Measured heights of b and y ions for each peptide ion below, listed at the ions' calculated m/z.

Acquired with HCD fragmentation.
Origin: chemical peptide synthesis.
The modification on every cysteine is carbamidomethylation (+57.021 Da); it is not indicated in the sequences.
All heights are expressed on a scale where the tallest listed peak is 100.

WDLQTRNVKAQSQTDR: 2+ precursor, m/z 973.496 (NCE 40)
ion 175.119: 100 (y_1), ion 290.146: 9 (y_2), ion 302.114: 52 (b_2), ion 391.194: 8 (y_3), ion 415.198: 14 (b_3),
ion 519.252: 6 (y_4), ion 543.256: 3 (b_4), ion 606.284: 14 (y_5), ion 606.828: 2 (b_10++), ion 651.847: 4 (y_11++),
ion 702.371: 7 (y_12++), ion 714.373: 3 (b_12++), ion 734.343: 13 (y_6), ion 800.405: 10 (b_6), ion 805.380: 33 (y_7),
ion 822.942: 79 (y_14++), ion 886.440: 7 (b_15++), ion 914.448: 6 (b_7), ion 933.475: 29 (y_8), ion 1013.516: 8 (b_8),
ion 1032.543: 16 (y_9), ion 1141.611: 11 (b_9), ion 1146.586: 25 (y_10), ion 1212.648: 6 (b_10), ion 1340.707: 5 (b_11),
ion 1771.872: 7 (b_15)

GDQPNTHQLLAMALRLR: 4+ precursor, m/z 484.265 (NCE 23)
ion 173.056: 8 (b_2), ion 301.114: 5 (b_3), ion 415.755: 5 (y_7++), ion 441.268: 3 (y_11+++), ion 472.297: 7 (y_8++),
ion 474.950: 2 (y_12+++), ion 512.965: 4 (y_13+++), ion 528.839: 2 (y_9++), ion 545.315: 100 (y_14+++), ion 588.002: 2 (y_15+++),
ion 592.868: 2 (y_10++), ion 661.398: 2 (y_11++), ion 689.333: 1 (b_13++), ion 711.922: 3 (y_12++), ion 768.943: 2 (y_13++)

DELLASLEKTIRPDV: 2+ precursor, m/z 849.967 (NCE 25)
ion 245.077: 21 (b_2), ion 330.166: 30 (y_3), ion 358.161: 62 (b_3), ion 471.245: 31 (b_4), ion 486.267: 28 (y_4),
ion 542.282: 22 (b_5), ion 579.330: 16 (y_10++), ion 599.351: 14 (y_5), ion 614.848: 25 (y_11++), ion 629.314: 12 (b_6),
ion 671.390: 41 (y_12++), ion 685.388: 64 (b_12++), ion 700.399: 35 (y_6), ion 727.932: 49 (y_13++), ion 791.428: 100 (b_14++),
ion 792.454: 37 (y_14++), ion 828.494: 36 (y_7), ion 871.441: 14 (b_8), ion 957.536: 30 (y_8), ion 999.536: 7 (b_9),
ion 1070.620: 17 (y_9), ion 1157.652: 38 (y_10), ion 1228.690: 35 (y_11), ion 1341.774: 7 (y_12), ion 1369.769: 11 (b_12)

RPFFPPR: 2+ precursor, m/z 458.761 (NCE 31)
ion 175.119: 100 (y_1), ion 272.172: 7 (y_2), ion 369.224: 18 (y_3), ion 380.711: 15 (y_6++), ion 401.230: 11 (b_3),
ion 516.293: 18 (y_4), ion 548.298: 61 (b_4), ion 645.351: 5 (b_5), ion 663.361: 24 (y_5), ion 742.404: 10 (b_6),
ion 760.414: 76 (y_6)

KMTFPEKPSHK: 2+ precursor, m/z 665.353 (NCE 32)
ion 147.113: 12 (y_1), ion 260.143: 18 (b_2), ion 284.172: 13 (y_2), ion 361.190: 9 (b_3), ion 371.204: 4 (y_3),
ion 411.727: 15 (y_7++), ion 468.257: 55 (y_4), ion 485.261: 6 (y_8++), ion 508.259: 19 (b_4), ion 535.785: 4 (y_9++),
ion 592.300: 21 (b_10++), ion 596.352: 20 (y_5), ion 601.305: 31 (y_10++), ion 605.312: 2 (b_5), ion 725.394: 6 (y_6),
ion 734.354: 5 (b_6), ion 822.447: 100 (y_7), ion 862.449: 7 (b_7), ion 969.515: 22 (y_8), ion 1046.534: 5 (b_9),
ion 1070.563: 43 (y_9), ion 1183.593: 9 (b_10), ion 1201.603: 26 (y_10)

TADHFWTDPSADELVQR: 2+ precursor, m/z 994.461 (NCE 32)
ion 175.119: 7 (y_1), ion 303.178: 4 (y_2), ion 402.246: 3 (y_3), ion 425.178: 31 (b_4), ion 515.330: 5 (y_4),
ion 572.246: 37 (b_5), ion 644.373: 18 (y_5), ion 758.326: 9 (b_6), ion 759.400: 2 (y_6), ion 850.905: 3 (y_14++),
ion 859.373: 3 (b_7), ion 908.418: 2 (y_15++), ion 917.469: 2 (y_8), ion 974.400: 16 (b_8), ion 1014.521: 100 (y_9),
ion 1071.453: 1 (b_9), ion 1129.548: 13 (y_10), ion 1230.596: 25 (y_11), ion 1344.549: 2 (b_12), ion 1416.675: 36 (y_12),
ion 1563.744: 14 (y_13)

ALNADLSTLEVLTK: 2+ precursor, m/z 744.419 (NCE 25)
ion 147.113: 6 (y_1), ion 185.128: 27 (b_2), ion 248.160: 17 (y_2), ion 299.171: 43 (b_3), ion 361.245: 20 (y_3),
ion 370.208: 23 (b_4), ion 460.313: 14 (y_4), ion 485.235: 30 (b_5), ion 589.356: 17 (y_5), ion 595.337: 1 (y_11++),
ion 598.320: 19 (b_6), ion 652.359: 18 (y_12++), ion 685.352: 6 (b_7), ion 702.440: 16 (y_6), ion 708.901: 6 (y_13++),
ion 786.399: 2 (b_8), ion 803.487: 33 (y_7), ion 890.519: 100 (y_8), ion 899.483: 2 (b_9), ion 1003.603: 49 (y_9),
ion 1028.526: 4 (b_10), ion 1118.630: 78 (y_10), ion 1127.594: 4 (b_11), ion 1189.667: 39 (y_11), ion 1240.678: 2 (b_12),
ion 1303.710: 39 (y_12)

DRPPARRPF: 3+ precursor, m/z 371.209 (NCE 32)
ion 166.086: 6 (y_1), ion 263.139: 15 (y_2), ion 272.135: 26 (b_2), ion 288.174: 1 (y_4++), ion 369.188: 33 (b_3),
ion 372.219: 23 (y_6++), ion 419.240: 7 (y_3), ion 420.746: 100 (y_7++), ion 425.244: 4 (b_7++), ion 537.278: 2 (b_5),
ion 743.431: 3 (y_6)

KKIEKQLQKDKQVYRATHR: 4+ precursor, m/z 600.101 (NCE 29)
ion 129.102: 50 (b_2++), ion 175.119: 12 (y_1), ion 579.828: 25 (y_9++), ion 633.694: 12 (y_15+++), ion 637.342: 12 (y_10++),
ion 676.708: 25 (y_16+++), ion 701.389: 12 (y_11++), ion 714.403: 100 (y_17+++), ion 757.101: 100 (y_18+++)

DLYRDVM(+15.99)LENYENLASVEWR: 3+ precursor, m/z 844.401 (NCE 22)
ion 175.119: 8 (y_1), ion 229.118: 2 (b_2), ion 361.198: 19 (y_2), ion 430.735: 2 (y_7++), ion 455.210: 8 (b_7++),
ion 487.756: 2 (y_8++), ion 490.241: 35 (y_3), ion 511.752: 8 (b_8++), ion 548.283: 4 (b_4), ion 552.278: 2 (y_9++),
ion 576.274: 13 (b_9++), ion 589.309: 21 (y_4), ion 633.295: 17 (b_10++), ion 633.809: 13 (y_10++), ion 663.310: 2 (b_5),
ion 676.341: 64 (y_5), ion 690.831: 3 (y_11++), ion 714.827: 40 (b_11++), ion 747.378: 100 (y_6), ion 755.352: 3 (y_12++),
ion 762.378: 11 (b_6), ion 779.348: 18 (b_12++), ion 811.894: 3 (y_13++), ion 836.370: 23 (b_13++), ion 860.462: 19 (y_7),
ion 885.412: 7 (y_14++), ion 892.912: 82 (b_14++), ion 909.413: 22 (b_7), ion 928.430: 17 (b_15++), ion 971.946: 6 (b_16++),
ion 974.505: 36 (y_8), ion 1021.480: 2 (b_17++), ion 1022.498: 15 (b_8), ion 1086.002: 4 (b_18++), ion 1103.548: 23 (y_9),
ion 1151.540: 21 (b_9), ion 1179.041: 1 (b_19++), ion 1265.583: 14 (b_10), ion 1266.611: 15 (y_10), ion 1380.654: 8 (y_11),
ion 1428.646: 6 (b_11), ion 1509.697: 2 (y_12), ion 1557.689: 4 (b_12), ion 1671.732: 2 (b_13)

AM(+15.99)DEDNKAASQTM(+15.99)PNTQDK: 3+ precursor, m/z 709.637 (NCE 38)
ion 147.113: 8 (y_1), ion 219.080: 18 (b_2), ion 262.140: 15 (y_2), ion 334.107: 10 (b_3), ion 351.674: 5 (y_6++),
ion 390.198: 9 (y_3), ion 410.661: 1 (b_7++), ion 425.192: 1 (y_7++), ion 446.179: 3 (b_8++), ion 463.149: 2 (b_4),
ion 491.246: 23 (y_4), ion 578.176: 4 (b_5), ion 589.243: 1 (b_11++), ion 605.289: 12 (y_5), ion 692.219: 3 (b_6),
ion 702.342: 100 (y_6), ion 718.346: 1 (y_13++), ion 820.314: 3 (b_7), ion 849.377: 7 (y_7), ion 891.351: 5 (b_8),
ion 950.425: 8 (y_8), ion 962.388: 4 (b_9), ion 1165.515: 2 (y_10), ion 1236.552: 3 (y_11), ion 1307.590: 2 (y_12)

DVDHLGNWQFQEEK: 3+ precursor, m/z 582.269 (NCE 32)
ion 147.113: 18 (y_1), ion 215.103: 11 (b_2), ion 276.155: 17 (y_2), ion 330.130: 1 (b_3), ion 340.666: 7 (y_5++),
ion 405.198: 23 (y_3), ion 467.188: 23 (b_4), ion 469.212: 14 (b_8++), ion 497.735: 2 (y_7++), ion 533.257: 25 (y_4),
ion 580.273: 21 (b_5), ion 583.267: 2 (y_9++), ion 606.775: 2 (b_10++), ion 637.294: 14 (b_6), ion 680.325: 100 (y_5),
ion 735.326: 2 (b_12++), ion 751.337: 65 (b_7), ion 765.852: 3 (y_12++), ion 808.384: 23 (y_6), ion 937.416: 15 (b_8),
ion 994.463: 2 (y_7), ion 1065.475: 7 (b_9), ion 1165.527: 2 (y_9)